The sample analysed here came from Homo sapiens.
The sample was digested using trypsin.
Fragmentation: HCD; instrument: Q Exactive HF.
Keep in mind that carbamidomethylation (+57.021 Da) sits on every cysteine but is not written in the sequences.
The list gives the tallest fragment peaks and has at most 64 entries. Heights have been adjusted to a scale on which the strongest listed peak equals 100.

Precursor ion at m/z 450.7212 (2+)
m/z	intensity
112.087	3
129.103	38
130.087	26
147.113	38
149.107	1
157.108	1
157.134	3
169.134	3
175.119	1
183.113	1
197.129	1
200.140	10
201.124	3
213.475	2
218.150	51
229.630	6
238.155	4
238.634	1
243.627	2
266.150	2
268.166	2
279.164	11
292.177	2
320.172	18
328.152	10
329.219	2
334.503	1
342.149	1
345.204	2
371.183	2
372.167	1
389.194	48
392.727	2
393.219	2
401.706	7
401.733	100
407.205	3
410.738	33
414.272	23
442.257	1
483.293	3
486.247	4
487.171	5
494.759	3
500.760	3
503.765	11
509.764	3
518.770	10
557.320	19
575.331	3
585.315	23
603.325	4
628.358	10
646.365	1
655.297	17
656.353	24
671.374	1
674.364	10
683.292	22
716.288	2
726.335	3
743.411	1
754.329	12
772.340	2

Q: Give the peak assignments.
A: precursor-H3PO4++ (401.733), y2 (218.150), b3-H3PO4 (389.194), y1 (147.113), y1-H2O (129.103), y1-NH3 (130.087), b6-H3PO4 (656.353), b5-H3PO4 (585.315), y4 (414.272), b5 (683.292), b2 (320.172), a5 (655.297), b6 (754.329), y2-H2O (200.140), b3 (487.171), b4-H3PO4 (486.247), internal PV-CO (169.134), imm R-NH3 (112.087), y2-NH3 (201.124), y5-H3PO4 (483.293), a6 (726.335), internal PVA (268.166), a2 (292.177), b4-H3PO4++ (243.627), internal PV (197.129), b5++ (342.149)

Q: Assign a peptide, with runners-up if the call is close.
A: RYS[Phospho]PVAK (almost certain)

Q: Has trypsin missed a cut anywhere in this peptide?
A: 1 (after R1).

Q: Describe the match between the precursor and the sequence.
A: The expected m/z is 450.7206, making the error +1.4 ppm.

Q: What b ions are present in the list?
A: b2, b3, b5 and b6.